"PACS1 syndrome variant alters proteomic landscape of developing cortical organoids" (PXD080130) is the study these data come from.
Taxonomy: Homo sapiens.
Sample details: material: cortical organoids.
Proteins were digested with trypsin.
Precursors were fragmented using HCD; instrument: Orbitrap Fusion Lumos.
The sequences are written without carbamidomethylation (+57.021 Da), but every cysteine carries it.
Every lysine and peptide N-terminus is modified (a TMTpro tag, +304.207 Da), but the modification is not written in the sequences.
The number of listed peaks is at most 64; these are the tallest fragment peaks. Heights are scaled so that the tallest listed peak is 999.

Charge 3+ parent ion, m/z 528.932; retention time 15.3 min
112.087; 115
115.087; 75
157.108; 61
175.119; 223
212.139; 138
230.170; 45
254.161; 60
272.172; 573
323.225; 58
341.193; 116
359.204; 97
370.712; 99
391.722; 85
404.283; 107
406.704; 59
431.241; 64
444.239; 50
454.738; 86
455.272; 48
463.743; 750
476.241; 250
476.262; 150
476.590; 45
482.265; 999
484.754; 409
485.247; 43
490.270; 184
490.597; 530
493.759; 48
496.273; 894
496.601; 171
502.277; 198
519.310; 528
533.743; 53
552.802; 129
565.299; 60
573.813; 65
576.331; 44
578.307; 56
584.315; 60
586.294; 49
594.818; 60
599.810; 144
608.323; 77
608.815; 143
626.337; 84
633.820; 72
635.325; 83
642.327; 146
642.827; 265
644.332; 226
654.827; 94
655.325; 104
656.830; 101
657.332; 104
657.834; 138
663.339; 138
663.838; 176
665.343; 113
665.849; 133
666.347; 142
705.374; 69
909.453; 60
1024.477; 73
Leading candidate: VDGERERS(ph)PR
Estimated probability: 99%
Modified residues: phosphorylation on S8
Molecular formula: C55[13C]7H107N20[15N]2O24P
Calculated monoisotopic mass: 1583.7742 Da
Share of listed intensity explained: 35%
Bonds covered: 8 of 9
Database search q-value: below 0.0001
Source protein: E3 ubiquitin-protein ligase RBBP6 (RBBP6, Q7Z6E9)
Species: Homo sapiens
Neutral mass: 1583.774 Da
Residues whose order the peaks leave open: E6-R7
Peak labels: y1+ = 175.119; y2+ = 272.172; y8++ = 533.743; b1+ = 404.283; b2+ = 519.310; b3+ = 576.331; b4+ = 705.374; b5++ = 431.241; b7++ = 573.813; y1-H2O+ = 157.108; y2-H2O+ = 254.161; y3-H3PO4+ = 341.193; y5-H3PO4+ = 626.337; y6-H3PO4++ = 391.722; y8-H3PO4++ = 484.754; b7-NH3++ = 565.299; b8-H3PO4++ = 608.323; p-H3PO4+++ = 496.273; imm(R-NH3) = 112.087